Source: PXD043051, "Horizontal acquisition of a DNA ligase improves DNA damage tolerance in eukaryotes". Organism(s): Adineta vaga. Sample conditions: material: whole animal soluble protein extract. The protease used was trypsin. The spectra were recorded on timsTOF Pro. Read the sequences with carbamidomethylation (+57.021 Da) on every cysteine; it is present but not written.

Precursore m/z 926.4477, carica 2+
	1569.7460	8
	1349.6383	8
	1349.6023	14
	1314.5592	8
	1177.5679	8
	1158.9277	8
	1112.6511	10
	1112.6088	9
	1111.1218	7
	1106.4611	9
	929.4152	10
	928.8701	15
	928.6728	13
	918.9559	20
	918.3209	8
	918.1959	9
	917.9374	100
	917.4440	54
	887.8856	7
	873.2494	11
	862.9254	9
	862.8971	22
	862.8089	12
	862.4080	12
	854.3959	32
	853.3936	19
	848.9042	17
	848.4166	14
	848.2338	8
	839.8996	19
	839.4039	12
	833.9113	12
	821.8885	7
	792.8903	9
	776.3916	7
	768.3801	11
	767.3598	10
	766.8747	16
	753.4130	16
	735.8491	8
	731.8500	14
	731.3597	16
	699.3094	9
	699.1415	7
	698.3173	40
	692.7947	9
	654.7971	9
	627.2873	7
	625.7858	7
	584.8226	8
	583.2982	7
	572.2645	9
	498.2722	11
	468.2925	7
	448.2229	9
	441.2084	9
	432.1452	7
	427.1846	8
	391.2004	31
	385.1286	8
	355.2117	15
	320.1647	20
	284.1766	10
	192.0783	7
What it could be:
1) GVYAIGDCIQGPMLAHK plus a sodium ion in place of a proton (+21.982 Da), site not determined 90%
Precursor neutral mass: 1850.881 Da
Peak annotations: 284.1766 y(2), 355.2117 y(3), 468.2925 y(4), 753.4130 y(7), 731.3597 y(13)++, 766.8747 y(14)++, 848.4166 y(15)++, 320.1647 b(3), 391.2004 b(4), 698.3173 b(7), 853.3936 b(16)++, 839.4039 y(15)-H2O++, 839.8996 y(15)-NH3++, 917.4440 precursor-H2O++, 917.9374 precursor-NH3++